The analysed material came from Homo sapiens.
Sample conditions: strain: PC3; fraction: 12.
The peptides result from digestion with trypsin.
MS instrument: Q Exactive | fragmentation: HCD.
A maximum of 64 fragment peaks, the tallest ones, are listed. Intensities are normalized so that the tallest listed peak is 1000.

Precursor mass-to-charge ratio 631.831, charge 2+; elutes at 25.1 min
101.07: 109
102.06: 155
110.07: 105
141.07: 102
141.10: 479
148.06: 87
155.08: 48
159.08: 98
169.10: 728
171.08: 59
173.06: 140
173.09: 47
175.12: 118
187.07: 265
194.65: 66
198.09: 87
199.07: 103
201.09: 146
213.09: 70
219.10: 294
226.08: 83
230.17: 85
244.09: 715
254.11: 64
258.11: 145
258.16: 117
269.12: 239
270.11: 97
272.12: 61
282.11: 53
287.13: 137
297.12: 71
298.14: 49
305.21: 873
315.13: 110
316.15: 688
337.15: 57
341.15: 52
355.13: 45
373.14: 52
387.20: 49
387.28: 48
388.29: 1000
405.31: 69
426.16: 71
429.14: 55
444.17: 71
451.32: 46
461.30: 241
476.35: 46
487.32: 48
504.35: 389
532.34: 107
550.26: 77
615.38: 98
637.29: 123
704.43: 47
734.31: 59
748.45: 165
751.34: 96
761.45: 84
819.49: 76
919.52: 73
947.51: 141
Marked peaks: 102.06 (imm(E)), 148.06 (y1), 159.08 (a2), 187.07 (b2), 201.09 (y2-H2O), 219.10 (y2), 226.08 (b3-H2O), 244.09 (b3), 254.11 (int AEA-H2O), 258.11 (int GAE), 272.12 (int AEA), 287.13 (a4), 297.12 (b4-H2O), 298.14 (y3-H2O), 305.21 (cleaved tag), 315.13 (b4), 316.15 (y3), 373.14 (int DGAE), 426.16 (b5-H2O), 444.17 (b5), 704.43 (int AEAK[+304.2071]), 748.45 (y4), 819.49 (y5), 919.52 (a7), 947.51 (b7)
Peptide candidates:
* ADGAEAK[+304.2071]PAE | 0.99
Mods: a TMTpro tag on K7
Molecular formula: C47[13C]7H88N12[15N]2O20
Calculated mass: 1261.6475 Da
Explained intensity: 46%
Bonds covered: 8 of 9
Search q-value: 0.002
Protein's organism: Homo sapiens
Observed mass: 1261.647 Da